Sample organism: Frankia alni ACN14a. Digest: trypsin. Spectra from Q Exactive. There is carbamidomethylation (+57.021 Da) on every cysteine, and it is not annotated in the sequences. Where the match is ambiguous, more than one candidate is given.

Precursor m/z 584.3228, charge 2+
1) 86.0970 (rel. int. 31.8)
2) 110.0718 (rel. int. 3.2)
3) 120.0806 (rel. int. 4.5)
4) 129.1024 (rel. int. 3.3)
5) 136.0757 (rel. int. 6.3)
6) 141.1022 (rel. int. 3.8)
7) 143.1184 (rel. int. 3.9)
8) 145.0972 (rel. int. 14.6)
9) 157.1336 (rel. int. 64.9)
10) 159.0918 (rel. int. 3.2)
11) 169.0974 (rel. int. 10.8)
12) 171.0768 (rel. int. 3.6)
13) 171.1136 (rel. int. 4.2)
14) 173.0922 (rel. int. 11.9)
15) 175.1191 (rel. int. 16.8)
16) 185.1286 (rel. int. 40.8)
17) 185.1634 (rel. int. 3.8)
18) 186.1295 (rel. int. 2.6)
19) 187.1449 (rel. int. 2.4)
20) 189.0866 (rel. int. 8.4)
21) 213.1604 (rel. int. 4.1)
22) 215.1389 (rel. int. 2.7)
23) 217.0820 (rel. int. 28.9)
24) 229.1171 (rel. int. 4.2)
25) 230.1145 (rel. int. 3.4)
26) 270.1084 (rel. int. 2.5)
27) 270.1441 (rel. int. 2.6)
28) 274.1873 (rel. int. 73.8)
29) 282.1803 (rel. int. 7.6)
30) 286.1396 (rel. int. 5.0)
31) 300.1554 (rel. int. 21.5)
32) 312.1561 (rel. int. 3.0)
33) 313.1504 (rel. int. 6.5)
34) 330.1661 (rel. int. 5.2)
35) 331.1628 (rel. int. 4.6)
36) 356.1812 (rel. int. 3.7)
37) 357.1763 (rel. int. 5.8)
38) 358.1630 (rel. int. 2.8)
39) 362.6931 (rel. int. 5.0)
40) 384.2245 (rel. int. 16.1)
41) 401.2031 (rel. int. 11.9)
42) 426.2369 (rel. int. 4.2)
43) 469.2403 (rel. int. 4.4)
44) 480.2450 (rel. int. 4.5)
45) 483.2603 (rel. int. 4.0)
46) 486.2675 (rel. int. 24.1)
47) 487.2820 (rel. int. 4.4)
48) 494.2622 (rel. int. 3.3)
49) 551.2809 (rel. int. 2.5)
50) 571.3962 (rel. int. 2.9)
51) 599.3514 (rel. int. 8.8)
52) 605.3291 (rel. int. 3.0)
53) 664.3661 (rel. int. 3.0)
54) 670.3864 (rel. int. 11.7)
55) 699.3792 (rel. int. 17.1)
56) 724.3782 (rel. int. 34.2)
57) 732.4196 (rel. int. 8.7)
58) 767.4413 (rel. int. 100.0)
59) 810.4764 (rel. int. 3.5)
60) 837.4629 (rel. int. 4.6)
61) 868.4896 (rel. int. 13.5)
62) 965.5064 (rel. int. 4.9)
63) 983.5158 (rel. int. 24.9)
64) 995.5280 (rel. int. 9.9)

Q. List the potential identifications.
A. ALDTPALPDVR (prob. 0.99)

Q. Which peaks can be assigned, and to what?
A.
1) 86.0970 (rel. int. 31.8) L/I immonium
2) 110.0718 (rel. int. 3.2) unassigned
3) 120.0806 (rel. int. 4.5) unassigned
4) 129.1024 (rel. int. 3.3) unassigned
5) 136.0757 (rel. int. 6.3) unassigned
6) 141.1022 (rel. int. 3.8) int. PA-CO
7) 143.1184 (rel. int. 3.9) unassigned
8) 145.0972 (rel. int. 14.6) unassigned
9) 157.1336 (rel. int. 64.9) a2
10) 159.0918 (rel. int. 3.2) unassigned
11) 169.0974 (rel. int. 10.8) int. PA
12) 171.0768 (rel. int. 3.6) unassigned
13) 171.1136 (rel. int. 4.2) unassigned
14) 173.0922 (rel. int. 11.9) unassigned
15) 175.1191 (rel. int. 16.8) y1
16) 185.1286 (rel. int. 40.8) b2
17) 185.1634 (rel. int. 3.8) unassigned
18) 186.1295 (rel. int. 2.6) unassigned
19) 187.1449 (rel. int. 2.4) unassigned
20) 189.0866 (rel. int. 8.4) int. DT-CO
21) 213.1604 (rel. int. 4.1) unassigned
22) 215.1389 (rel. int. 2.7) unassigned
23) 217.0820 (rel. int. 28.9) int. DT
24) 229.1171 (rel. int. 4.2) int. LD
25) 230.1145 (rel. int. 3.4) unassigned
26) 270.1084 (rel. int. 2.5) unassigned
27) 270.1441 (rel. int. 2.6) int. TPA
28) 274.1873 (rel. int. 73.8) y2
29) 282.1803 (rel. int. 7.6) int. PAL
30) 286.1396 (rel. int. 5.0) unassigned
31) 300.1554 (rel. int. 21.5) b3
32) 312.1561 (rel. int. 3.0) int. PDV
33) 313.1504 (rel. int. 6.5) unassigned
34) 330.1661 (rel. int. 5.2) int. LDT
35) 331.1628 (rel. int. 4.6) unassigned
36) 356.1812 (rel. int. 3.7) unassigned
37) 357.1763 (rel. int. 5.8) unassigned
38) 358.1630 (rel. int. 2.8) unassigned
39) 362.6931 (rel. int. 5.0) unassigned
40) 384.2245 (rel. int. 16.1) y7(2+)
41) 401.2031 (rel. int. 11.9) b4
42) 426.2369 (rel. int. 4.2) y8-NH3(2+)
43) 469.2403 (rel. int. 4.4) y4-NH3
44) 480.2450 (rel. int. 4.5) b5-H2O
45) 483.2603 (rel. int. 4.0) y9-H2O(2+)
46) 486.2675 (rel. int. 24.1) y4
47) 487.2820 (rel. int. 4.4) unassigned
48) 494.2622 (rel. int. 3.3) int. PALPD
49) 551.2809 (rel. int. 2.5) b6-H2O
50) 571.3962 (rel. int. 2.9) unassigned
51) 599.3514 (rel. int. 8.8) y5
52) 605.3291 (rel. int. 3.0) unassigned
53) 664.3661 (rel. int. 3.0) b7-H2O
54) 670.3864 (rel. int. 11.7) y6
55) 699.3792 (rel. int. 17.1) unassigned
56) 724.3782 (rel. int. 34.2) unassigned
57) 732.4196 (rel. int. 8.7) unassigned
58) 767.4413 (rel. int. 100.0) y7
59) 810.4764 (rel. int. 3.5) unassigned
60) 837.4629 (rel. int. 4.6) unassigned
61) 868.4896 (rel. int. 13.5) y8
62) 965.5064 (rel. int. 4.9) y9-H2O
63) 983.5158 (rel. int. 24.9) y9
64) 995.5280 (rel. int. 9.9) unassigned

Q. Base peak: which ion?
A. m/z 767.4413 is y7: the last 7 residues (PALPDVR), charge 1+.

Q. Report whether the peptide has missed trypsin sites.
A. No site was missed.